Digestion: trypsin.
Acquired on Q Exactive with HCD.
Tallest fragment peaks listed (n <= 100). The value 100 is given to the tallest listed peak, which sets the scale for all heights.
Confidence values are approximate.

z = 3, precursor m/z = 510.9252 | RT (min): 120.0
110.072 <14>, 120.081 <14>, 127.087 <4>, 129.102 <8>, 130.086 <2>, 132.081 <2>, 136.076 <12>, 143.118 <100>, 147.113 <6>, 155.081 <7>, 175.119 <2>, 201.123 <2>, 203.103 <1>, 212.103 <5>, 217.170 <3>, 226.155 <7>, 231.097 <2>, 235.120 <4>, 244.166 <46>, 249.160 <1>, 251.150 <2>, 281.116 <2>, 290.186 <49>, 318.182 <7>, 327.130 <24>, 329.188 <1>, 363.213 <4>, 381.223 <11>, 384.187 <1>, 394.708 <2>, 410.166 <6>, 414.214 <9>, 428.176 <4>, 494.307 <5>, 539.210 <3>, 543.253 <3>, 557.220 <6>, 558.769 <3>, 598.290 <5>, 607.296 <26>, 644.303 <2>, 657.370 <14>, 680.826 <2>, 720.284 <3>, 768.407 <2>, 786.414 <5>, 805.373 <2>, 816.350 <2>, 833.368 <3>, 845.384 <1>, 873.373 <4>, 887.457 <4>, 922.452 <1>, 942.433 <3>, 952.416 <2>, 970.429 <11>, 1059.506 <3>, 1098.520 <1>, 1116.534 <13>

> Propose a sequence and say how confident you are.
{"(+57.02)-IFPGGDTEYLHPK": 0.85, "none of these": 0.15}

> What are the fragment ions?
110.072 = H immonium, 120.081 = F immonium, 127.087 = int. PG-CO, 129.102 = y1-H2O, 130.086 = y1-NH3, 136.076 = Y immonium, 143.118 = a1, 147.113 = y1, 155.081 = int. PG, 203.103 = int. TE-CO, 212.103 = int. PGG, 226.155 = y2-H2O, 231.097 = int. TE, 235.120 = int. HP, 244.166 = y2, 251.150 = int. LH, 290.186 = a2, 318.182 = b2, 327.130 = int. PGGD, 329.188 = y5²⁺, 363.213 = y3-H2O, 381.223 = y3, 414.214 = int. YLH, 428.176 = int. PGGDT, 494.307 = y4, 543.253 = int. EYLH, 557.220 = int. PGGDTE, 558.769 = y10²⁺, 598.290 = y11-H2O²⁺, 607.296 = y11²⁺, 644.303 = b6, 657.370 = y5, 680.826 = y12²⁺, 768.407 = y6-H2O, 786.414 = y6, 887.457 = y7, 1059.506 = y9, 1098.520 = y10-H2O, 1116.534 = y10

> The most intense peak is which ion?
That peak, m/z 143.118, is a1: the first residue (I), charge 1+, minus CO.

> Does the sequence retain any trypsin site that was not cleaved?
None were missed.